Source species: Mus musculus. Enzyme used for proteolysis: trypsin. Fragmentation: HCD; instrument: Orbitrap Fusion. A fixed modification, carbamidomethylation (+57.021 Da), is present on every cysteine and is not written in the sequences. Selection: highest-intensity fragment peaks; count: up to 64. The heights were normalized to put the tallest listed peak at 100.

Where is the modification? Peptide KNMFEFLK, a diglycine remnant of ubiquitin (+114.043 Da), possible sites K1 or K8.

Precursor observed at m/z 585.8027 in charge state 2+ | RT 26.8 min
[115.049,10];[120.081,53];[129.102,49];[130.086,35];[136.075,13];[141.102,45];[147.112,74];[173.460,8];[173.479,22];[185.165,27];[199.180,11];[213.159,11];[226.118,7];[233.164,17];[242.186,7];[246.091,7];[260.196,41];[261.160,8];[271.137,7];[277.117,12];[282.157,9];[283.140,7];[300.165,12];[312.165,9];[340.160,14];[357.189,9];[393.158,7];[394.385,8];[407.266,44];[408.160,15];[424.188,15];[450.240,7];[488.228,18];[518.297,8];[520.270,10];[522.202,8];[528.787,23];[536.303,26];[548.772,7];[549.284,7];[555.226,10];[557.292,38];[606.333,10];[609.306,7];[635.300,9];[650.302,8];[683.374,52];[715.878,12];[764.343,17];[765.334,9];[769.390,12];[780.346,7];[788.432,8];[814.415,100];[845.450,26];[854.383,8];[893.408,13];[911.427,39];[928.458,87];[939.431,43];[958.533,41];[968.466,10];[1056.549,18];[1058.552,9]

The site is K1, and the peptide is written K(+114.04)NMFEFLK. On the basis of y1 at 147.112, y5 at 683.374 and y6 at 814.415, the site that fits is K1, not K8.

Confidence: 99%
Peaks accounted for: 120.081 -> F immonium, 129.102 -> y1-H2O, 130.086 -> y1-NH3, 147.112 -> y1, 233.164 -> FL-CO internal, 242.186 -> y2-H2O, 246.091 -> NM internal, 260.196 -> y2, 261.160 -> FL internal, 277.117 -> FE internal, 340.160 -> b2-NH3, 357.189 -> b2, 393.158 -> NMF internal, 407.266 -> y3, 408.160 -> MFE internal, 424.188 -> FEF internal, 488.228 -> b3, 518.297 -> y4-H2O, 522.202 -> NMFE internal, 536.303 -> y4, 555.226 -> MFEF internal, 635.300 -> b4, 683.374 -> y5, 764.343 -> b5, 814.415 -> y6, 911.427 -> y7-NH3, 928.458 -> y7